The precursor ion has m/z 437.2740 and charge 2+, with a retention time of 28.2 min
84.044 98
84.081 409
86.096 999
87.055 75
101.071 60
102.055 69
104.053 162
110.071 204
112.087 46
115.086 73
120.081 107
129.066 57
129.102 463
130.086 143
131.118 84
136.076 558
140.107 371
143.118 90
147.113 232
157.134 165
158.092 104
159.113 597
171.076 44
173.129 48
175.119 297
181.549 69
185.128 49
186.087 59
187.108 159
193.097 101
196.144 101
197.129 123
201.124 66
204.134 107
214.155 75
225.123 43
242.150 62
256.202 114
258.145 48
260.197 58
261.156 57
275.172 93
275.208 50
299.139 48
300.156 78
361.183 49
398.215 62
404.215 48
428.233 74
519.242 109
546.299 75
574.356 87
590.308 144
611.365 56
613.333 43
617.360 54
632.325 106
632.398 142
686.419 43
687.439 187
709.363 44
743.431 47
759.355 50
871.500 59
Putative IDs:
- SVLADIKK (prob. 98%)
Modifications: none | Theoretical neutral mass: 872.5331 Da | Precursor error: +0.4 ppm | Matched intensity: 40% | Backbone bonds with an ion: 4 of 7 | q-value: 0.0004 | Protein match: Transcriptional regulator ATRX (ATRX, P46100) | Protein positions: 397-404 | Precursor neutral mass: 872.533 Da
Peak annotations:
  147.11 y1
  275.21 y2
  574.36 y5
  687.44 y6
  187.11 b2
  129.10 y1-H2O
  130.09 y1-NH3
  159.11 a2
  300.16 int LAD
  84.08 imm. K-NH3
  86.10 imm. L/I

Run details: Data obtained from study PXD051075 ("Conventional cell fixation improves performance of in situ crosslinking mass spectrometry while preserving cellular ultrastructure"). Species listed for the study: Escherichia coli and Homo sapiens. Digested with trypsin. The peptide ions were fragmented by HCD; the mass spectrometer was Orbitrap Eclipse.